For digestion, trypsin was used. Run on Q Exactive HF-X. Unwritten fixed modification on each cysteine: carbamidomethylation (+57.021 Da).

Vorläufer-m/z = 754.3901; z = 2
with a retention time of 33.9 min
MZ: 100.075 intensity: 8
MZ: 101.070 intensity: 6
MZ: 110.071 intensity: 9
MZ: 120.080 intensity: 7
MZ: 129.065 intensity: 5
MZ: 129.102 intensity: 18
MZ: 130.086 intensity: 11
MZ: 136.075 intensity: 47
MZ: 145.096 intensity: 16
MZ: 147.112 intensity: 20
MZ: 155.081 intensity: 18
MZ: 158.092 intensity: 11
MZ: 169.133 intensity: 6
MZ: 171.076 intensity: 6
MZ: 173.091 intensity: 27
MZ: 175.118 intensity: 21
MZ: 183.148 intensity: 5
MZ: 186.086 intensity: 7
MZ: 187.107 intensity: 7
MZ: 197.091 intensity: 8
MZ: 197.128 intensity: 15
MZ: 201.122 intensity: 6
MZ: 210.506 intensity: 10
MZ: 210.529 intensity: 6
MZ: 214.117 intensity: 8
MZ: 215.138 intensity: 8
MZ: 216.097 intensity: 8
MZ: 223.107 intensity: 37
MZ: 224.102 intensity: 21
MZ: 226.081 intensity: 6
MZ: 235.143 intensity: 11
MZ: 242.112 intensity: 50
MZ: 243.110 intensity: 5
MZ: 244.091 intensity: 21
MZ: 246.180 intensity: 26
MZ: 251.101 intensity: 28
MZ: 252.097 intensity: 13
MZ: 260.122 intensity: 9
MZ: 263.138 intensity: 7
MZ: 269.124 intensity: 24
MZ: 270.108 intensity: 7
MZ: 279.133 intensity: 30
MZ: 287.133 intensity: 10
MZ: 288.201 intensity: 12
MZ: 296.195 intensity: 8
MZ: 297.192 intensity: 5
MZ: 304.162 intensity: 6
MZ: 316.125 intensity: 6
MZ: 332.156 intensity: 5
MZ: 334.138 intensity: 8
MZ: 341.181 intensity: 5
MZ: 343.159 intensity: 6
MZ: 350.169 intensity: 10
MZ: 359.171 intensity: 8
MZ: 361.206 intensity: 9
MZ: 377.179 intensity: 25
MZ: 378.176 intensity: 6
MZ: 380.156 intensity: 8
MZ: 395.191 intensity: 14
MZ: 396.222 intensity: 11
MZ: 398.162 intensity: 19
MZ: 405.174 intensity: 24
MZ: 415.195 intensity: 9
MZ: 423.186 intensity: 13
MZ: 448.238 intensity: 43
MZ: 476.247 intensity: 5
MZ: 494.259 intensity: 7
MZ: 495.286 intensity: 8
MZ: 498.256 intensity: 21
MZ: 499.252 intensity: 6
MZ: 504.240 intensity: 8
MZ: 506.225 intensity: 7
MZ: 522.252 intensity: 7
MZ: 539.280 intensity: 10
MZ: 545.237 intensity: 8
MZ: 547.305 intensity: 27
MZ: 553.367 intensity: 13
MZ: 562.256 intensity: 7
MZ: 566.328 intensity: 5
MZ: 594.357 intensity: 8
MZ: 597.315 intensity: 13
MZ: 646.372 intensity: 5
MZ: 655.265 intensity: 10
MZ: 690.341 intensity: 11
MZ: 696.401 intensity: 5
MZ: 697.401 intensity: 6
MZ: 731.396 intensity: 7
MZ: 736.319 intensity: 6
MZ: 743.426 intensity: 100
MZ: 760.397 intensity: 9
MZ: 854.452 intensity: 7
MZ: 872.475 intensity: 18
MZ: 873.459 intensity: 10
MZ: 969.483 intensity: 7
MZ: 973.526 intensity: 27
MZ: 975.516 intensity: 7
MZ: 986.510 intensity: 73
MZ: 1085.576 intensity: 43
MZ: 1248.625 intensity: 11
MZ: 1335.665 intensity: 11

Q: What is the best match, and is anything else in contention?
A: ATSYVNEPVVSDVK
Confidence in the match: 90%

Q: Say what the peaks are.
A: 743.426 y7, 986.510 y9, 242.112 b3-H2O, 136.075 imm. Y, 448.238 y4, 1085.576 y10, 223.107 int SY-CO, 251.101 int SY, 173.091 b2, 547.305 y5, 246.180 y2, 377.179 int YVN, 405.174 b4-H2O, 244.091 int NE, 498.256 int PVVSD, 147.112 y1, 129.102 y1-H2O, 872.475 y8, 155.081 b2-H2O, 145.096 a2, 197.128 int PV, 395.191 a4, 423.186 b4, 130.086 y1-NH3, 235.143 int YV-CO, 1335.665 y12, 350.169 int SYV, 361.206 y3, 260.122 b3, 504.240 b5-H2O, 296.195 int PVV, 216.097 int NE-CO, 214.117 int VN, 187.107 int VS, 969.483 y9-NH3, 522.252 b5, 263.138 int YV, 854.452 y8-H2O, 494.259 a5, 506.225 int YVNE, 169.133 int PV-CO, 343.159 int VNE, 226.081 int NE-H2O, 332.156 int SYV-H2O, 646.372 y6

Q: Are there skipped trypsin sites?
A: No missed sites.

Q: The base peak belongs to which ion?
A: The signal at m/z 743.426 corresponds to y7, namely the last 7 residues (PVVSDVK), charge 1+.